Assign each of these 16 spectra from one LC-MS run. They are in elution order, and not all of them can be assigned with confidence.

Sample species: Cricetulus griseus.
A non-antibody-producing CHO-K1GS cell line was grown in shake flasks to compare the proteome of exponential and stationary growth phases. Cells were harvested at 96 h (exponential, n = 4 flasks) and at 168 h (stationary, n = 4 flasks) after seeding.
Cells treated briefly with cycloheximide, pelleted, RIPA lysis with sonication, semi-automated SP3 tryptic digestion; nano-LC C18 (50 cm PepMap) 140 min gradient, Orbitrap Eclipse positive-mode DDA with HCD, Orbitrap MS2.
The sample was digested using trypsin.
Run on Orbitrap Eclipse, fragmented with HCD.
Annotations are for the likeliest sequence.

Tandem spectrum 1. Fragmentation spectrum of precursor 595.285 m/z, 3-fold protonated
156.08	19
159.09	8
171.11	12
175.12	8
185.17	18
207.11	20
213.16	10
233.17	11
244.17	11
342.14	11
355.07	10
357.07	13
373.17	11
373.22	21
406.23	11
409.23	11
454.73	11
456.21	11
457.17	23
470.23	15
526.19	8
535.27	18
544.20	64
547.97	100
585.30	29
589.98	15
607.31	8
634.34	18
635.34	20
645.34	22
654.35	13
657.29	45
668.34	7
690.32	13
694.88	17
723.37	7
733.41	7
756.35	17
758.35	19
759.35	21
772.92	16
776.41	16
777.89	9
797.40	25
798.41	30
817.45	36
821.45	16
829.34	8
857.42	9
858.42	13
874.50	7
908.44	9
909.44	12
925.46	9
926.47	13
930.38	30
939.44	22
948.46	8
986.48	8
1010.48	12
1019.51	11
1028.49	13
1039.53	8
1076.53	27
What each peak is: y1 = 156.08, y3 = 342.14, y4 = 457.17, y5 = 544.20, y6 = 657.29, y7 = 756.35, b7 = 654.35, b11 = 1028.49, y5-18 = 526.19, b8-18 = 723.37, b10-18 = 939.44, b11-18 = 1010.48, int. TAAE = 373.17
First choice: LPATAAESESAVISN(deam)GEH, fairly high, 90%

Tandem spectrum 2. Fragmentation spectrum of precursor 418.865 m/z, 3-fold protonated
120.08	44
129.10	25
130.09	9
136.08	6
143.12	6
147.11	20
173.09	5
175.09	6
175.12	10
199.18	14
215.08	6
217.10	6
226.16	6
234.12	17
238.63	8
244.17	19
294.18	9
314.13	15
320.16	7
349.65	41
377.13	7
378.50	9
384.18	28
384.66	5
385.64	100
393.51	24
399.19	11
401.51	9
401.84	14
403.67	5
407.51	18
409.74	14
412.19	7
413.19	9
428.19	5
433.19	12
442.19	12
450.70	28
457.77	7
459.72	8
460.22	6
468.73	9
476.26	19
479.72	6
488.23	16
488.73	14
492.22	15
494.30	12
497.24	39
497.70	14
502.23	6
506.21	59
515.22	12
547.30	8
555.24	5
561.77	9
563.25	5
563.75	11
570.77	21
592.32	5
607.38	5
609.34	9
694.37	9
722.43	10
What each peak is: y1 = 147.11, y2 = 244.17, y7^2 = 412.19, y8^2 = 468.73, y9^2 = 497.24, y10^2 = 570.77, y1-18 = 129.10, y1-17 = 130.09, y2-18 = 226.16, y7-17^2 = 403.67, y8-18^2 = 459.72, y8-17^2 = 460.22, y9-18^2 = 488.23, y9-17^2 = 488.73, y10-18^2 = 561.77, a2 = 234.12, prec-17^3 = 413.19, immonium F = 120.08
First choice: NFGIGQDIQPK, carrying a calcium ion in place of two protons (+37.947 Da) at an undetermined site, fairly high, 90%

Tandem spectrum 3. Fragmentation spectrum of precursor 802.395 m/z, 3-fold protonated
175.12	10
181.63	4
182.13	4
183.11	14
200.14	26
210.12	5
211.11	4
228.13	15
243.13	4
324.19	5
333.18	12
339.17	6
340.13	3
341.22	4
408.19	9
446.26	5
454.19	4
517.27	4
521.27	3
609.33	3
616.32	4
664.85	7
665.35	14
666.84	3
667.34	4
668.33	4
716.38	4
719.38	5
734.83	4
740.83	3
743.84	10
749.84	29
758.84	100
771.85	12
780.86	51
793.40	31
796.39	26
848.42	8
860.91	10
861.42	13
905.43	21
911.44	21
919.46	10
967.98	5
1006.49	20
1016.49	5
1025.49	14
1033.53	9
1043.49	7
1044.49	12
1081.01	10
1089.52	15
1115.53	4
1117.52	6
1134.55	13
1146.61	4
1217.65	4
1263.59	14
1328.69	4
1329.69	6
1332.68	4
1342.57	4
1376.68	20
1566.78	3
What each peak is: y1 = 175.12, y7 = 848.42, y8 = 905.43, y9 = 1033.53, y9^2 = 517.27, y10 = 1146.61, y11 = 1217.65, y11^2 = 609.33, y12 = 1332.68, y12^2 = 666.84, y13^2 = 716.38, y15^2 = 860.91, y16^2 = 911.44, y17^2 = 967.98, y18^2 = 1025.49, y19^2 = 1089.52, b2 = 228.13, y19-17^2 = 1081.01, b2-18 = 210.12, b2-17 = 211.11, b3-17 = 339.17, b4-17 = 454.19, b6-18 = 667.34, b6-17 = 668.33, a2 = 200.14, prec-18^3 = 796.39, y15^2 M+1 = 861.42
First choice: QVQS(fo)LTC(cam)EVDALKGTNESLER, fairly high, 90%

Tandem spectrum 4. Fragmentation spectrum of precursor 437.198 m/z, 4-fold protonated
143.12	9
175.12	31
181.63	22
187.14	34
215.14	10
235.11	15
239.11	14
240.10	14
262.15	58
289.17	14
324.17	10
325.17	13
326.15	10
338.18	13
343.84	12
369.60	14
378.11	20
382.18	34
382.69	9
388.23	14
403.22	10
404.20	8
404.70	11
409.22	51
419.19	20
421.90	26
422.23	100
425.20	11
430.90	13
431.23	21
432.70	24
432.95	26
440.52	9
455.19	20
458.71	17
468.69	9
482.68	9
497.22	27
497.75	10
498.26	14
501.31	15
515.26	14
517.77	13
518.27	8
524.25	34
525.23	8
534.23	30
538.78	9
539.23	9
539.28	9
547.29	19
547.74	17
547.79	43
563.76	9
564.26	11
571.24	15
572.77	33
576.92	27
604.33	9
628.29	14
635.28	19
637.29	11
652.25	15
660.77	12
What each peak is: no assignments
First choice: unidentified

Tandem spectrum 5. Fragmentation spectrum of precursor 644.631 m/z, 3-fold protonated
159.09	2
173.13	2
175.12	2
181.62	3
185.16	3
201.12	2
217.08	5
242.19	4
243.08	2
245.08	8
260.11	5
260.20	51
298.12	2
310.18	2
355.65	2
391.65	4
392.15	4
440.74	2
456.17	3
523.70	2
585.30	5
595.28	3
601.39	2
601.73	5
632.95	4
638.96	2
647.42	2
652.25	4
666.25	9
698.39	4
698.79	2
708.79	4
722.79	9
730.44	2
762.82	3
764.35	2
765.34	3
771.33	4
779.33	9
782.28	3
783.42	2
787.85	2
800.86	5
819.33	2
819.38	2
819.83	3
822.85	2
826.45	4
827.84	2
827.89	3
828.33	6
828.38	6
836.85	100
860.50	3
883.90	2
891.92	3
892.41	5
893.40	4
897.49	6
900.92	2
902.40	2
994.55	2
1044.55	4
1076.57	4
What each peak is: y2 = 260.20, y5 = 601.39, y6 = 730.44, y14^2 = 900.92, b2 = 260.11, b6 = 782.28, y2-18 = 242.19, y12-17^2 = 764.35, y13-18^2 = 827.89, y13-17^2 = 828.38, y14-18^2 = 891.92, y14-17^2 = 892.41, b2-17 = 243.08, prec-17^3 = 638.96
First choice: MQQQLDEYQELLDIK + a calcium ion in place of two protons (+37.947 Da) (site open), low, 40%; or other, low, 60%

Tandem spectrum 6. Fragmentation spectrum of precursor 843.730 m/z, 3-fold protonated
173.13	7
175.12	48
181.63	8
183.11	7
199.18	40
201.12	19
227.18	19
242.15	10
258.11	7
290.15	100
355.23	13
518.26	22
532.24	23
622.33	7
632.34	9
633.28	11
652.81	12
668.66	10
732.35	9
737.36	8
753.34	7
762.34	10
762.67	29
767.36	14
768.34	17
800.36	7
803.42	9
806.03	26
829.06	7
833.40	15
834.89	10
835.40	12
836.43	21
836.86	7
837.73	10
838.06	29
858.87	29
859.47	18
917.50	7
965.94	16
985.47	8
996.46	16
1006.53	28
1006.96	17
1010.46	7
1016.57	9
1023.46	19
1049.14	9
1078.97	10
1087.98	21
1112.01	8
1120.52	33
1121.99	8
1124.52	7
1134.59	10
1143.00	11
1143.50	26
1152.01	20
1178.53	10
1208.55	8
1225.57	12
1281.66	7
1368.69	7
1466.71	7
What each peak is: y1 = 175.12, y2 = 290.15, y4 = 518.26, y5 = 633.28, y6 = 732.35, y7 = 833.40, y8 = 996.46, y9 = 1124.52, y10 = 1225.57, y12 = 1466.71, y14^2 = 858.87, y16^2 = 965.94, y17^2 = 1023.46, y18^2 = 1087.98, y19^2 = 1152.01, y19^3 = 768.34, y20^2 = 1208.55, y20^3 = 806.03, b2 = 227.18, b3 = 355.23, y18-18^2 = 1078.97, y19-18^2 = 1143.00, y19-17^2 = 1143.50, a2 = 199.18, prec-18^3 = 837.73, prec-17^3 = 838.06, int. TV-28 = 173.13, int. TV-18 = 183.11, int. TV = 201.12, int. LQ = 242.15, int. QE = 258.11
First choice: ILQEDTLPDLQTQYTVDIDDR, carrying a calcium ion in place of two protons (+37.947 Da) at an undetermined site, fairly high, 90%

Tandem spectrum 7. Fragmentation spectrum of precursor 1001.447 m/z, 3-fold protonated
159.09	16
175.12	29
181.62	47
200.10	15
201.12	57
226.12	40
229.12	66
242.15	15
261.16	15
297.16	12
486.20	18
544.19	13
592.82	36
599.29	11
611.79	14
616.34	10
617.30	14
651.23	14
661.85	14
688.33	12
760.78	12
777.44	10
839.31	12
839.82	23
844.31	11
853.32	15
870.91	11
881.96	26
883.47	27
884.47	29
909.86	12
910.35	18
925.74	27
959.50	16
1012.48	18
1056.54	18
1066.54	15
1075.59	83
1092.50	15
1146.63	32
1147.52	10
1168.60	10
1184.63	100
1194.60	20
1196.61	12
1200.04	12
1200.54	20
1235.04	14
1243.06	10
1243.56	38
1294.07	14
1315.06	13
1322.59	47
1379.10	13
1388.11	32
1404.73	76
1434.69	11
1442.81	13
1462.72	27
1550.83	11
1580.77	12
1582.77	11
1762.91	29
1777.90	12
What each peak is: y2 = 261.16, y5 = 616.34, y10 = 1184.63, y10^2 = 592.82, y21^2 = 1243.06, b2 = 229.12, y24-17^2 = 1379.10, a2 = 201.12, immonium W = 159.09
First choice: VEMGTSSQNDVDMSWIPQETLNQINK plus a calcium ion in place of two protons (+37.947 Da), site not determined, low, 40%; or other, low, 60%

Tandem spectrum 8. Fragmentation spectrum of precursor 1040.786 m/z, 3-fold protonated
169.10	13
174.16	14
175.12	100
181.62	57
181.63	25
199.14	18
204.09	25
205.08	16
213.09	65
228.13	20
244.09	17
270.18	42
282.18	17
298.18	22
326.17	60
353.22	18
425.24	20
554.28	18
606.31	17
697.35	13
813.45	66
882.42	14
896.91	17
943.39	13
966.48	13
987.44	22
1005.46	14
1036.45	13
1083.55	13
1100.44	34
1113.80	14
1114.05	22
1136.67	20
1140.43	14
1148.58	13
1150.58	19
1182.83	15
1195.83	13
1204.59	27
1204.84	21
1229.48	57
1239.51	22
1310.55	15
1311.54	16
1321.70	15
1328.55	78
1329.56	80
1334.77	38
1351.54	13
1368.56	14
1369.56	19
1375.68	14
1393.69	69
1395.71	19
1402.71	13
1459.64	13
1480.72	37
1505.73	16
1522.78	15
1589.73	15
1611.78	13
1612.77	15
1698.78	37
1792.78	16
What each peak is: y2 = 205.08, y11 = 1239.51, y12 = 1368.56, y16 = 1792.78, y16^2 = 896.91, b2 = 169.10, b3 = 282.18, b4 = 353.22, b11 = 1100.44, b12 = 1229.48, b13 = 1328.55, y12-17 = 1351.54, b13-18 = 1310.55, b13 M+1 = 1329.56, y12 M+1 = 1369.56
First choice: APLATGEDDDDEVPDLVENFDEASKNEAN(deam), medium, 70%; or APLATGEDDDDEVPDLVEN(deam)FDEASKNEAN, very low, 10%; or APLATGEDDDDEVPDLVENFDEASKN(deam)EAN, very low, 5%; or other, very low, 15%
The peaks do not settle the modification site.

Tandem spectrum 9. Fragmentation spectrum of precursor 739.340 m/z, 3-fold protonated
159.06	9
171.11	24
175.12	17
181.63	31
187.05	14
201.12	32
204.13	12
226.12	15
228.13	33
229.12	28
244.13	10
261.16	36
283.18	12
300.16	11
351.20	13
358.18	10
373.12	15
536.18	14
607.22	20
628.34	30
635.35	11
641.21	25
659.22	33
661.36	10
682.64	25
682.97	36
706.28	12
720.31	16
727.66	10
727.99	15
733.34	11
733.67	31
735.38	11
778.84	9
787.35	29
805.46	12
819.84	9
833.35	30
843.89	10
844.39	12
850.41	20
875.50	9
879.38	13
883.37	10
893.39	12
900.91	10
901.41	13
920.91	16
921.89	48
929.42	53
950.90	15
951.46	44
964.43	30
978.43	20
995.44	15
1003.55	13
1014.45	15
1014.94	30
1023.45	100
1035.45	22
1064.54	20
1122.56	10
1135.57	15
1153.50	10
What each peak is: y2 = 261.16, y6 = 635.35, y8 = 805.46, y16^2 = 787.35, y17^2 = 843.89, y18^2 = 900.91, y19^2 = 929.42, y21^2 = 1023.45, y21^3 = 682.64, b2 = 171.11, b3 = 228.13, y2-17 = 244.13, y16-17^2 = 778.84, y19-17^2 = 920.91, y21-18^2 = 1014.45, y21-17^2 = 1014.94, prec-18^3 = 733.34, prec-17^3 = 733.67, int. GPA = 226.12, y21^3 M+1 = 682.97, y17^2 M+1 = 844.39, y18^2 M+1 = 901.41
First choice: GIGMGNLGPAGMGMEGIGFGINK + a calcium ion in place of two protons (+37.947 Da) (site open), low, 40%; or other, low, 60%

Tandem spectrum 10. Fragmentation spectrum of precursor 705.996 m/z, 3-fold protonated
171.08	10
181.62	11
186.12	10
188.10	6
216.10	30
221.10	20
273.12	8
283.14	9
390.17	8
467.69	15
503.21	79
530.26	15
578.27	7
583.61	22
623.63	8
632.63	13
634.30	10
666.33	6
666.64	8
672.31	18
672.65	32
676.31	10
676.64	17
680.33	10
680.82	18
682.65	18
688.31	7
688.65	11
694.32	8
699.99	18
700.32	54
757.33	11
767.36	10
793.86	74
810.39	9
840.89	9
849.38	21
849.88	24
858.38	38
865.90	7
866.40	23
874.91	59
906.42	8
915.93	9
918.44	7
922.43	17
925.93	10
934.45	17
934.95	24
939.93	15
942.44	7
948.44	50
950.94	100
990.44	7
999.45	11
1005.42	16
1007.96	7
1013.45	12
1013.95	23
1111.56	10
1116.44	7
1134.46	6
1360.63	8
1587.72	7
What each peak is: no assignments
First choice: no confident match

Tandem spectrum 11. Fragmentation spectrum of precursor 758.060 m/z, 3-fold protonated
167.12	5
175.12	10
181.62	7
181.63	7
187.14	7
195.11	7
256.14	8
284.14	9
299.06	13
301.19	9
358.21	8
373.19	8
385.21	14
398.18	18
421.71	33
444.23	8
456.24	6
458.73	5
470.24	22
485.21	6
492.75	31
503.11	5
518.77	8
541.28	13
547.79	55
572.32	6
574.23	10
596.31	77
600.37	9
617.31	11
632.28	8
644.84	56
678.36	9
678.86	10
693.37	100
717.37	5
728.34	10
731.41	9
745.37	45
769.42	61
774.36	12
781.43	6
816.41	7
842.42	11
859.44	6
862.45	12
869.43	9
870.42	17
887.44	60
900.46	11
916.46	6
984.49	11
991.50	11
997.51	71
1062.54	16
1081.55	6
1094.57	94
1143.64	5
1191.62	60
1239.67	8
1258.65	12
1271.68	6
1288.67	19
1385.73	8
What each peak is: y3 = 301.19, y4 = 358.21, y9 = 769.42, y9^2 = 385.21, y10 = 900.46, y11 = 997.51, y12 = 1094.57, y12^2 = 547.79, y13 = 1191.62, y13^2 = 596.31, y14 = 1288.67, y14^2 = 644.84, y15 = 1385.73, y15^2 = 693.37, b7 = 774.36, b8 = 887.44, b9 = 984.49, b10 = 1081.55, y6-17^2 = 256.14, b8-18 = 869.43, b8-17 = 870.42, a8 = 859.44, int. PP-28 = 167.12, int. PP = 195.11, int. PW = 284.14, int. PWN = 398.18, int. PWNS = 485.21, int. PPPPPM = 617.31, int. PWNSF = 632.28, int. PWNSFL = 745.37
First choice: AAPWNSFLPPPPPMPGSGLGPGK, fairly high, 90%

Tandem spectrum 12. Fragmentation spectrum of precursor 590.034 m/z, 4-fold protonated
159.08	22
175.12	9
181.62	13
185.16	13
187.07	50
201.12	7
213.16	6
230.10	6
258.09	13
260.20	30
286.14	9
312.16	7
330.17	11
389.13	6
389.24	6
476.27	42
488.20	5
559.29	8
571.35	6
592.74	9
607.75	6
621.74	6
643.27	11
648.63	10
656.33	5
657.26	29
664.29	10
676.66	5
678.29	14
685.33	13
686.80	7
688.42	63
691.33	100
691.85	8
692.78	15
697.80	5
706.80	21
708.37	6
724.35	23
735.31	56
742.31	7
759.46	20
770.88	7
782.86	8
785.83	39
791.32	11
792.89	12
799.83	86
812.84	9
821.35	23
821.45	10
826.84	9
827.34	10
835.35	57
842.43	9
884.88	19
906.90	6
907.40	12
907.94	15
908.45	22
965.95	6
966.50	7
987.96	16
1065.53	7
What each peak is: y2 = 260.20, y3 = 389.24, y4 = 476.27, y6 = 688.42, y7 = 759.46, y12^2 = 656.33, y13^2 = 691.85, y15^2 = 792.89, y16^2 = 842.43, y17^2 = 907.94, y18^2 = 987.96, b2 = 187.07, b3 = 286.14, y5-18 = 571.35, a2 = 159.08, int. LSE-18 = 312.16, int. LSE = 330.17, int. PC(cam)M = 389.13, int. VPC(cam)M = 488.20, y17^2 M+1 = 908.45
First choice: GEVPC(cam)MVTTASALNEAVLSELK with a calcium ion in place of two protons (+37.947 Da) (unlocalised), fairly high, 90%

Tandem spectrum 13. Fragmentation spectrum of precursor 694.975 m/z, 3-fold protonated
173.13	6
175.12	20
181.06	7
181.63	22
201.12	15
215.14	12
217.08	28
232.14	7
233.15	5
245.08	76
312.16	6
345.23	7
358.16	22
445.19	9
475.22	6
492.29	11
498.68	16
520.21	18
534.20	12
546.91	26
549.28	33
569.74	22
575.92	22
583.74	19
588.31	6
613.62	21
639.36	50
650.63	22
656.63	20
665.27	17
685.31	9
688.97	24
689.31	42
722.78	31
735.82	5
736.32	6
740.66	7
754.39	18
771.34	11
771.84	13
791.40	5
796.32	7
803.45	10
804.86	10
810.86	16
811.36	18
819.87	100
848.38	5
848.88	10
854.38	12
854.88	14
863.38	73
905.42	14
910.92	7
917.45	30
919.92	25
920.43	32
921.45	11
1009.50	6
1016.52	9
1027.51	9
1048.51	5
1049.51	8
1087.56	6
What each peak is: no assignments
First choice: no confident match

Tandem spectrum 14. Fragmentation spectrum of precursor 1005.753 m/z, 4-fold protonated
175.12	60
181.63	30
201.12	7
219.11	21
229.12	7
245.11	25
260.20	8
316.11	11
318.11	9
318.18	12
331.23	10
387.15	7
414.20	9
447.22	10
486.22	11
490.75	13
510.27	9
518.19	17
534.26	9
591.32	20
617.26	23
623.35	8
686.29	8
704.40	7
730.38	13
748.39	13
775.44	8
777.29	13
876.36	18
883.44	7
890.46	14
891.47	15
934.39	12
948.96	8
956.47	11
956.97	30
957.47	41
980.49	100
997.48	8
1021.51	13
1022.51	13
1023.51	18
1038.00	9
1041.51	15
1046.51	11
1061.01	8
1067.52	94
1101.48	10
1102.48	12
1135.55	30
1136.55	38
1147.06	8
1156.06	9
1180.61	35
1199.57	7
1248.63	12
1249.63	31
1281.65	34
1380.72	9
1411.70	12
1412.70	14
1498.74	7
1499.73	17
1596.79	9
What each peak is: y1 = 175.12, y4 = 510.27, y5 = 623.35, y7 = 883.44, y8 = 980.49, y8^2 = 490.75, y9 = 1067.52, y10 = 1180.61, y11 = 1281.65, y12 = 1380.72, y14 = 1596.79, b2 = 219.11, b3 = 318.18, b4 = 447.22, b5 = 534.26, b7 = 748.39, y19-17^2 = 1061.01, b7-18 = 730.38, b22-17^2 = 1147.06, int. SL = 201.12, int. VE = 229.12
First choice: FAVESLTPSSLSLMHSPPDAQNLSEVTLSPMEISTFR via the M+1 peak, fairly high, 85%; or other, very low, 15%

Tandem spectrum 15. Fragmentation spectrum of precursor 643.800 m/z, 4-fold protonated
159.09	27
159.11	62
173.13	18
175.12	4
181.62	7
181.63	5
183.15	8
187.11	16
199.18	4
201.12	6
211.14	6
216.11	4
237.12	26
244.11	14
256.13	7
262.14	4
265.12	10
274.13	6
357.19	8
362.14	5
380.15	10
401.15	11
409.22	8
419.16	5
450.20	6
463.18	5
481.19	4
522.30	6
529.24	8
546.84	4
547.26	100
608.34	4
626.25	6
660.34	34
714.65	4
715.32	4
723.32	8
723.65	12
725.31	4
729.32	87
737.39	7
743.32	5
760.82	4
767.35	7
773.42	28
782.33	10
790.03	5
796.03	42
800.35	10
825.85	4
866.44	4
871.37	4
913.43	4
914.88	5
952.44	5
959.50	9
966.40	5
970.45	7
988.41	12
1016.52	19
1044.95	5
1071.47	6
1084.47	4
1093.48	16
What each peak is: y1 = 175.12, y3 = 409.22, y4 = 522.30, y6 = 737.39, y7 = 866.44, y14^2 = 871.37, y15^2 = 914.88, y16^2 = 988.41, y17^2 = 1044.95, y18^2 = 1093.48, b2 = 187.11, y18-18^2 = 1084.47, b3-18 = 256.13, a2 = 159.11
First choice: SVSLPIFSSFVTC(cam)QDENTLSFR and a calcium ion in place of two protons (+37.947 Da), position not fixed by the fragments, fairly high, 90%

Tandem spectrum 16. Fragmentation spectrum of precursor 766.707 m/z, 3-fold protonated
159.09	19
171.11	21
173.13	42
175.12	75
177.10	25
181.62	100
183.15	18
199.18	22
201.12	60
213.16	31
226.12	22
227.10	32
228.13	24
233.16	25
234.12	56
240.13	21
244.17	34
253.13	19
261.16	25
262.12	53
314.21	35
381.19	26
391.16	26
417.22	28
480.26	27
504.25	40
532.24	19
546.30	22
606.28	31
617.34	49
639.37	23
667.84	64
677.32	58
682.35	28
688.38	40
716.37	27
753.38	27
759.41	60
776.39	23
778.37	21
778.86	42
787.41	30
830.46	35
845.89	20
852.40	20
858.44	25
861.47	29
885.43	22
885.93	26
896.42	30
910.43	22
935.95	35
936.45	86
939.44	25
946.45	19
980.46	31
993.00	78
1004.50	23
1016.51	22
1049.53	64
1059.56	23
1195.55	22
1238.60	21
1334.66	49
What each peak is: no assignments
First choice: not identified